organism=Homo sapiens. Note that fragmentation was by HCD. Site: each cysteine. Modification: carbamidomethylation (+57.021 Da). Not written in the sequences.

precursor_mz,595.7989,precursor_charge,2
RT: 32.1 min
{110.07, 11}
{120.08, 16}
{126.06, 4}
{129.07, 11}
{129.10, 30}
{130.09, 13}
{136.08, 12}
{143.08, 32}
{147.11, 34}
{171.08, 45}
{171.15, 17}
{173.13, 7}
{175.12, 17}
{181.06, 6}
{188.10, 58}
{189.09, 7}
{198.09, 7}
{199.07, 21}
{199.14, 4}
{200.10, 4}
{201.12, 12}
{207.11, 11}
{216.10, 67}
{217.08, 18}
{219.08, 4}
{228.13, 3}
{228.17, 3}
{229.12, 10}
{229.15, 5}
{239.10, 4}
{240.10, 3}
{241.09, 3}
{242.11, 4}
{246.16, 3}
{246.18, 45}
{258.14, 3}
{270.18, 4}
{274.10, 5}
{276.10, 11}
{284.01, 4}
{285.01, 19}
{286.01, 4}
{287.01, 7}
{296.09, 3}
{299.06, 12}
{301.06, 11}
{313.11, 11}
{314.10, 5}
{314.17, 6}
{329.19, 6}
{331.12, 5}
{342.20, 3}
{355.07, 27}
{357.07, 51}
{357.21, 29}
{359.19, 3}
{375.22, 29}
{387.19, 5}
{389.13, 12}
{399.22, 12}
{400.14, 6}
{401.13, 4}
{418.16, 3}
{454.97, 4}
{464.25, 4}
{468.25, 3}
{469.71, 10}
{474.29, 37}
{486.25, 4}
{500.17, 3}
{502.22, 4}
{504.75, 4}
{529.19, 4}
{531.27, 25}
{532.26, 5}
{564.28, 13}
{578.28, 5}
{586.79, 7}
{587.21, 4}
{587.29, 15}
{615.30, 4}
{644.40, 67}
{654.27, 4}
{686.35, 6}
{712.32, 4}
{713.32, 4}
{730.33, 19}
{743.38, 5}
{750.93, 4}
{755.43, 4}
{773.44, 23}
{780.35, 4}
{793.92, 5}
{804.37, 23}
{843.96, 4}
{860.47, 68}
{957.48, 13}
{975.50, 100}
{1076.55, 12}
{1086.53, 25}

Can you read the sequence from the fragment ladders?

The precursor's neutral mass is 1189.583 Da, given m/z 595.7989 and charge 2+.

y ions in order from the C-terminus, measured from water plus a proton (19.018):
y1 147.11: +128.09 = K
y2 246.18: +99.07 = V
y3 375.22: +129.04 = E
y4 474.29: +99.07 = V
y6 644.40: +170.11 = a gap that fits A + V, or G + L/I (order open)
y7 773.44: +129.04 = E
y8 860.47: +87.03 = S
y9 975.50: +115.03 = D
y10 1076.55: +101.05 = T
Subtract the last y ion from the whole peptide (MH+): 114.04 = N

In the b series, reading runs from the N-terminus and begins at a proton (1.007):
b2 216.10: +215.09 = a gap that fits N + T, or Q + S (order open)
b3 331.12: +115.02 = D
b4 418.16: +87.04 = S

The steps fix NTDSE[170.11]VEVK, where a mass stands for residues that they leave open.

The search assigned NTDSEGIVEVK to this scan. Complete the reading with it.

GI accounts for the 170.11 gap (calc. 170.106).
The peptide's calculated mass is 1189.583 Da.

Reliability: 0.99
Interpreted peaks:
129.10 y1-H2O
130.09 y1-NH3
147.11 y1
188.10 a2
189.09 internal-TD-CO
198.09 b2-H2O
199.07 b2-NH3
201.12 internal-VE-CO
216.10 b2
217.08 internal-TD
228.17 y2-H2O
229.12 internal-VE
229.15 y2-NH3
246.18 y2
270.18 internal-GIV
274.10 internal-SEG
313.11 b3-H2O
314.10 b3-NH3
331.12 b3
342.20 internal-IVE
357.21 y3-H2O
375.22 y3
387.19 internal-SEGI
389.13 internal-DSEG
399.22 internal-EGIV
400.14 b4-H2O
401.13 b4-NH3
418.16 b4
474.29 y4
529.19 b5-H2O
586.79 prec-H2O++
644.40 y6
755.43 y7-H2O
773.44 y7
860.47 y8
957.48 y9-H2O
975.50 y9
1076.55 y10